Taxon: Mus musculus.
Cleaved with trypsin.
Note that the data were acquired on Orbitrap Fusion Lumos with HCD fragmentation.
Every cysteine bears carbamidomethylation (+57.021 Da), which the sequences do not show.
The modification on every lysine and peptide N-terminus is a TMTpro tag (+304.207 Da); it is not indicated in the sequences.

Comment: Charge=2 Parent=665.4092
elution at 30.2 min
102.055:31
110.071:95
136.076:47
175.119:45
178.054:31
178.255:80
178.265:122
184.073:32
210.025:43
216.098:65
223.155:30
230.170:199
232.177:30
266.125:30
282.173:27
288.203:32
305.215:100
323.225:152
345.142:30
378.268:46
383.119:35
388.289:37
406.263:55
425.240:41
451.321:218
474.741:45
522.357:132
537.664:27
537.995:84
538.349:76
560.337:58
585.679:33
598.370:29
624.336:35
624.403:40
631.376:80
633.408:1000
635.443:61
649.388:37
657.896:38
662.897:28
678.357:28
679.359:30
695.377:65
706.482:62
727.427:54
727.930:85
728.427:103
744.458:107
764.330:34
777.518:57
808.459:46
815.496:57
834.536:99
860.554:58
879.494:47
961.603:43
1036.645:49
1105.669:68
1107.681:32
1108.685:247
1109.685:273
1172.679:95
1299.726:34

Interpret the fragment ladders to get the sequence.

The precursor's neutral mass is 1328.804 Da, given m/z 665.4092 and charge 2+.

The y-ion series, read from the C-terminus, with a start of 19.018 (water plus a proton):
y1 451.321: +432.303 = K(+304.21)
y2 522.357: +71.036 = A
y3 635.443: +113.086 = L/I
y4 706.482: +71.039 = A
y5 777.518: +71.036 = A
From the last y ion up to MH+: 552.29 = a gap consistent with M(+15.99) + T, after taking off the terminal +304.21

From the N-terminus, the b series, with one proton (1.007) as its origin:
b1 406.263: +405.256 = T with the terminal +304.21
b3 624.336: +218.073 = a gap consistent with A + M(+15.99), or M + S
b4 695.377: +71.041 = A
b5 808.459: +113.082 = L/I
b6 879.494: +71.035 = A
Beyond the last b ion, up to the whole peptide (MH+, less water): 432.31 = K(+304.21)

Between the cleavages of b 406.263 and y 777.518, by the precursor mass: 147.04 = M(+15.99)

The spectrum matches TM[+15.9949]AALAK, whose calculated mass is 1328.798 Da. The steps do not tell L from I, so the letters chosen there are not shown by the ladders.

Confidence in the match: confident
Explained peaks:
mz,ion
451.321,y(1)
522.357,y(2)
635.443,y(3)
706.482,y(4)
777.518,y(5)
406.263,b(1)
624.336,b(3)
695.377,b(4)
808.459,b(5)
879.494,b(6)
860.554,y(6)-CH4SO
560.337,b(3)-CH4SO
631.376,b(4)-CH4SO
744.458,b(5)-CH4SO
815.496,b(6)-CH4SO
378.268,a(1)
633.408,prec-CH4SO 2+
305.215,tag ion